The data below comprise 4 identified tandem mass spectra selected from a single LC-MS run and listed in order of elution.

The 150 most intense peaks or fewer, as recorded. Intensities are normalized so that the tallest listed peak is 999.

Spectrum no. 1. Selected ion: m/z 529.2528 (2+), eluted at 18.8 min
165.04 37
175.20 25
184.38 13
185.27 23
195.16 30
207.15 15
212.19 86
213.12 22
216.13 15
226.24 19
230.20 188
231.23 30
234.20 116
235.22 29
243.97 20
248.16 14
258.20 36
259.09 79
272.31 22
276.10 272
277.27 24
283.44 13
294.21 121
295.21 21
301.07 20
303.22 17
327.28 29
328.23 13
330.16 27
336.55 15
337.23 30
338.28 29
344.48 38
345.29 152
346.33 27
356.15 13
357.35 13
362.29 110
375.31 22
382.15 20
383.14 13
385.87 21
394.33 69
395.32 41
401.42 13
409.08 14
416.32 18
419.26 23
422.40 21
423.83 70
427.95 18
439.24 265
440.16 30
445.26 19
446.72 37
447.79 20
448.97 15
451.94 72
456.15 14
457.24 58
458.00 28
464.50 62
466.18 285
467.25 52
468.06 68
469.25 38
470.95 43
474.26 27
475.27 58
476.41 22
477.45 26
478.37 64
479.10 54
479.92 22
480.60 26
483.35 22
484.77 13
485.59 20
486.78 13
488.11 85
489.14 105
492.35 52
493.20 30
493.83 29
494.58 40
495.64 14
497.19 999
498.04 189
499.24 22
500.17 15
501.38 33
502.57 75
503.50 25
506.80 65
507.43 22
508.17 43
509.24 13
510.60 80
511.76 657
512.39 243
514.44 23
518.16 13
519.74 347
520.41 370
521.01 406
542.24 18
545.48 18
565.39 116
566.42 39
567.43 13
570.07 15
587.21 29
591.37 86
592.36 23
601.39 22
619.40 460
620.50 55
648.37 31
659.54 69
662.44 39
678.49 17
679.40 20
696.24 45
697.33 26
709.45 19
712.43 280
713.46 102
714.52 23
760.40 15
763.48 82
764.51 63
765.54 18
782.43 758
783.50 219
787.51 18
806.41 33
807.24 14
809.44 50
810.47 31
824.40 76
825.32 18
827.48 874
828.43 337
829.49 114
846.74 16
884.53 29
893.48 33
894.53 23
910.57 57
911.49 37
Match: M[Oxidation]QYSGLQSK, high, 99%
Peak assignments:
* 234.20 = y2
* 362.29 = y3
* 619.40 = y6
* 782.43 = y7
* 910.57 = y8
* 276.10 = b2
* 439.24 = b3
* 824.40 = b7
* 345.29 = y3-NH3
* 601.39 = y6-H2O
* 259.09 = b2-NH3
* 806.41 = b7-H2O
* 520.41 = prec-H2O²⁺
* 440.16 = b3 13C
* 620.50 = y6 13C
* 783.50 = y7 13C
* 807.24 = b7-H2O 13C
* 825.32 = b7 13C

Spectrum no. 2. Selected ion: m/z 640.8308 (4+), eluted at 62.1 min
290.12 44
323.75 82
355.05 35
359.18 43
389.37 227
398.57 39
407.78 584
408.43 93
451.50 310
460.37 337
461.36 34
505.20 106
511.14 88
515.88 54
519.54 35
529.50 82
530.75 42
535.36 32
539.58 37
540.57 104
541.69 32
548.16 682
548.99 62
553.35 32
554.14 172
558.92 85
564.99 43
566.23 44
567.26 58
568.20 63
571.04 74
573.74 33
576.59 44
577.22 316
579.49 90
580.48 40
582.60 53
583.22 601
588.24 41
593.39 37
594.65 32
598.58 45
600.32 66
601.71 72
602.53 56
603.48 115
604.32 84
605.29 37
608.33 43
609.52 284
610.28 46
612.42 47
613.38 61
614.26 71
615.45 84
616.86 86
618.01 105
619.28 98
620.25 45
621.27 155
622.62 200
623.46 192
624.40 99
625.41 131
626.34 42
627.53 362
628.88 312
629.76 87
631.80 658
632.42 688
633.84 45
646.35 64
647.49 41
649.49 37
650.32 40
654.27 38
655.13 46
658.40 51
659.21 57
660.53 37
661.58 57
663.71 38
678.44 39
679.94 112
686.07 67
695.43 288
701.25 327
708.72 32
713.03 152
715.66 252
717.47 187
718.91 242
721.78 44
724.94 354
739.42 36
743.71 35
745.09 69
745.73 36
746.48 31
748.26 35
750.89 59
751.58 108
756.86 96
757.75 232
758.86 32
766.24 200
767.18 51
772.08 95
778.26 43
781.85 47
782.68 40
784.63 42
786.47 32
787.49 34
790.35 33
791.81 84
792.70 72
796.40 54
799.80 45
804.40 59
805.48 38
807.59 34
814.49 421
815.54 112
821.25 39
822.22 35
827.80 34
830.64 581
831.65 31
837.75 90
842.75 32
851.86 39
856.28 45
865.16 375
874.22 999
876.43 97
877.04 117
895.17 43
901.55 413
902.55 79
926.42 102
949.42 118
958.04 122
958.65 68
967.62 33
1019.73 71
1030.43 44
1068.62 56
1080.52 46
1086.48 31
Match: YKDVKPLADATINTESPAWAVDR, high, 99%
Peak assignments:
* 389.37 = y3
* 460.37 = y4
* 646.35 = y5
* 323.75 = y5²⁺
* 717.47 = y6
* 814.49 = y7
* 407.78 = y7²⁺
* 901.55 = y8
* 451.50 = y8²⁺
* 679.94 = y12²⁺
* 715.66 = b13²⁺
* 830.64 = b15²⁺
* 874.22 = b16²⁺
* 583.22 = b16³⁺
* 958.04 = b18²⁺
* 701.25 = b19³⁺
* 724.94 = b20³⁺
* 865.16 = b16-H2O²⁺
* 766.24 = b14²⁺ or y14²⁺
* 461.36 = y4 13C
* 815.54 = y7 13C
* 902.55 = y8 13C

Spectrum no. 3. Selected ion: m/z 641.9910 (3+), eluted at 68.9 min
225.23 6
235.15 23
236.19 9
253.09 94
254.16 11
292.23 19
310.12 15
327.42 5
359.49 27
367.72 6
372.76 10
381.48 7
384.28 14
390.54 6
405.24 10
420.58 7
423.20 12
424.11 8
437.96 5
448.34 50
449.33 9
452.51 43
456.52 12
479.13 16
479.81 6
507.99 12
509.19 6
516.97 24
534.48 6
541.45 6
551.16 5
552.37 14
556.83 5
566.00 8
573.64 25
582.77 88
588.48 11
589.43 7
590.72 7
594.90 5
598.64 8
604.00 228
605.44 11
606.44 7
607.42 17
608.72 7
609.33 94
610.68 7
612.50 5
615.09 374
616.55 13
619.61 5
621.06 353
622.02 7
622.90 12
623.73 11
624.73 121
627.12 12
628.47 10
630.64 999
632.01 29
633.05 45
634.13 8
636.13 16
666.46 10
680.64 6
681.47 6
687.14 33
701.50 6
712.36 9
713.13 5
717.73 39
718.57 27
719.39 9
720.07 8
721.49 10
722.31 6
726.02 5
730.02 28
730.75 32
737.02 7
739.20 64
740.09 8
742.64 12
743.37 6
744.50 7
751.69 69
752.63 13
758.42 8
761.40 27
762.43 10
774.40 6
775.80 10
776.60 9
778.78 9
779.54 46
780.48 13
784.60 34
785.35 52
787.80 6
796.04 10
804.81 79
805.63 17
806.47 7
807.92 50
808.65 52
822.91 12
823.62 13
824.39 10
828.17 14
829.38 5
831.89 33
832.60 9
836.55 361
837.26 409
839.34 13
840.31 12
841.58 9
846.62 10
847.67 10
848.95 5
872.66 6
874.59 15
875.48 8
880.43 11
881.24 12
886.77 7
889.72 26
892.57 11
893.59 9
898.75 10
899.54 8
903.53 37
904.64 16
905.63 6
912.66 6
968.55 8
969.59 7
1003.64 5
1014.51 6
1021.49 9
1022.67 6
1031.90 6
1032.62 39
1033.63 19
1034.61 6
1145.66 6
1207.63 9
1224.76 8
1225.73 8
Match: DHGLENLIEGELRPGM[Oxidation]K, high, 98%
Peak assignments:
* 448.34 = y4
* 359.49 = y6²⁺
* 903.53 = y8
* 1032.62 = y9
* 516.97 = y9²⁺
* 573.64 = y10²⁺
* 687.14 = y12²⁺
* 751.69 = y13²⁺
* 836.55 = y15²⁺
* 604.00 = y16³⁺
* 253.09 = b2
* 779.54 = b7
* 739.20 = b13²⁺
* 889.72 = b16²⁺
* 621.06 = y11-H2O²⁺
* 235.15 = b2-H2O
* 761.40 = b7-H2O
* 730.02 = b13-H2O²⁺
* 449.33 = y4 13C
* 762.43 = b7-H2O 13C
* 780.48 = b7 13C
* 904.64 = y8 13C
* 1033.63 = y9 13C

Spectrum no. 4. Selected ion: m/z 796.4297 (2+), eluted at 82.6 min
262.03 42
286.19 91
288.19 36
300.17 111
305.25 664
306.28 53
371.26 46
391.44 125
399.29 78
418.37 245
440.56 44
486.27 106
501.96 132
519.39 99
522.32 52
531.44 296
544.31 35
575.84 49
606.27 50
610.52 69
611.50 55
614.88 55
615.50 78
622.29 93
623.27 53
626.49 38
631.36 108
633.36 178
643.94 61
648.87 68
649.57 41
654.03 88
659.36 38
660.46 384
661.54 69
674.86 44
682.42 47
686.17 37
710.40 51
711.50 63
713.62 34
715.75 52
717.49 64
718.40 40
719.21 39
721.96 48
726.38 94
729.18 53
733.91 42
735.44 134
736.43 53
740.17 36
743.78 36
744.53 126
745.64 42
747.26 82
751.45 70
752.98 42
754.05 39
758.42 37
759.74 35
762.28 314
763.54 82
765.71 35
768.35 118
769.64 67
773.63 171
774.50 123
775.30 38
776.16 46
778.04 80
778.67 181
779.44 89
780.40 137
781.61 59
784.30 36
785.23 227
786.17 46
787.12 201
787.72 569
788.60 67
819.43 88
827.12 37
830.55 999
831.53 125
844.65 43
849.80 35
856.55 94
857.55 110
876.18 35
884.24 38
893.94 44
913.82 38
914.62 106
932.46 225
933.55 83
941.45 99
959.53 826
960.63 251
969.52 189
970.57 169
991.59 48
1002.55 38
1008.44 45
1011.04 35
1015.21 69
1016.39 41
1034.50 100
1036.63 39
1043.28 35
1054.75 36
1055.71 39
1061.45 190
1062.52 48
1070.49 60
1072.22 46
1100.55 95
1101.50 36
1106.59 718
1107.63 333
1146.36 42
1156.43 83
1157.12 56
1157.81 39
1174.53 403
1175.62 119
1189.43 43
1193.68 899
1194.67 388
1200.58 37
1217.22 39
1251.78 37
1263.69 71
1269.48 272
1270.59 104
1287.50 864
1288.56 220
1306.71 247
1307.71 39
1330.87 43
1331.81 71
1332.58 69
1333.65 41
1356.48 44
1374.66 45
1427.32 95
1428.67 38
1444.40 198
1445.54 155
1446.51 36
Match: VGELSFEGLELISAK, high, 99%
Peak assignments:
* 305.25 = y3
* 418.37 = y4
* 531.44 = y5
* 660.46 = y6
* 773.63 = y7
* 830.55 = y8
* 959.53 = y9
* 1106.59 = y10
* 1193.68 = y11
* 1306.71 = y12
* 654.03 = y12²⁺
* 286.19 = b3
* 399.29 = b4
* 486.27 = b5
* 633.36 = b6
* 762.28 = b7
* 819.43 = b8
* 932.46 = b9
* 1061.45 = b10
* 1174.53 = b11
* 1287.50 = b12
* 1374.66 = b13
* 941.45 = y9-H2O
* 1156.43 = b11-H2O
* 371.26 = a4
* 787.72 = prec-H2O²⁺
* 661.54 = y6 13C
* 831.53 = y8 13C
* 933.55 = b9 13C
* 960.63 = y9 13C
* 1062.52 = b10 13C
* 1107.63 = y10 13C
* 1175.62 = b11 13C
* 1194.67 = y11 13C
* 1288.56 = b12 13C
* 1307.71 = y12 13C

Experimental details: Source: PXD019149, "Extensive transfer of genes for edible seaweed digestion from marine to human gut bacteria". organism=Bacteroides thetaiotaomicron. Proteins were subjected to digestion with trypsin. The measurements used LTQ Orbitrap Classic as the mass spectrometer and CID for fragmentation. MS2 resolution: low (0.5 m/z tolerance).